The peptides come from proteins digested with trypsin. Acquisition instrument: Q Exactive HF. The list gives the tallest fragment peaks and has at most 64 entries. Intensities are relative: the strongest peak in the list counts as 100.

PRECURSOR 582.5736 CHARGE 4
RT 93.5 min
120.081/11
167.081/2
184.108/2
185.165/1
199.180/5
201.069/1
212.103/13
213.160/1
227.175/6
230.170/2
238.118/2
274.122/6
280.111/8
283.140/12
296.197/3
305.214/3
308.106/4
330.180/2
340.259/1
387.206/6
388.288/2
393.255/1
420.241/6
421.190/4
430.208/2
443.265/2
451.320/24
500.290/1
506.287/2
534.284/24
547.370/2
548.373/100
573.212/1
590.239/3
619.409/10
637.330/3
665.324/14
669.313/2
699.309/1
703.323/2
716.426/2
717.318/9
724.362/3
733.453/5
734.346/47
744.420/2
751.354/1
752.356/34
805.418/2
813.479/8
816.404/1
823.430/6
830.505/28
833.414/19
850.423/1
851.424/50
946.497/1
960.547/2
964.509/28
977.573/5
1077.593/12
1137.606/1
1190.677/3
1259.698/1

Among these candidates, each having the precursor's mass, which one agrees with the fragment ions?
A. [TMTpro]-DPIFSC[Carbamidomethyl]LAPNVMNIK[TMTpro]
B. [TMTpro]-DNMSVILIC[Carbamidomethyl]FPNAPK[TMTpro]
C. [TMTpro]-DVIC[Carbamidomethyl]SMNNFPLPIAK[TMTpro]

B.

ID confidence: 0.99
Fragment assignments: 120.081 -> F immonium, 184.108 -> internal PN-CO, 185.165 -> internal VI-CO, 199.180 -> internal IL-CO, 212.103 -> internal PN, 213.160 -> internal VI, 227.175 -> internal IL, 274.122 -> internal IC[Carbamidomethyl], 280.111 -> internal C[Carbamidomethyl]F-CO, 283.140 -> internal PNA, 305.214 -> whole tag, 308.106 -> internal C[Carbamidomethyl]F, 340.259 -> internal ILI, 387.206 -> internal LIC[Carbamidomethyl], 420.241 -> b1, 421.190 -> internal IC[Carbamidomethyl]F, 430.208 -> internal FPNA, 451.320 -> y1, 500.290 -> internal ILIC[Carbamidomethyl], 506.287 -> a2, 534.284 -> b2, 548.373 -> y2, 619.409 -> y3, 637.330 -> a3, 665.324 -> b3, 716.426 -> y4-NH3, 724.362 -> a4, 733.453 -> y4, 734.346 -> b4-H2O, 752.356 -> b4, 813.479 -> y5-NH3, 823.430 -> a5, 830.505 -> y5, 833.414 -> b5-H2O, 851.424 -> b5, 946.497 -> b6-H2O, 960.547 -> y6-NH3, 964.509 -> b6, 977.573 -> y6, 1077.593 -> b7, 1137.606 -> y7, 1190.677 -> b8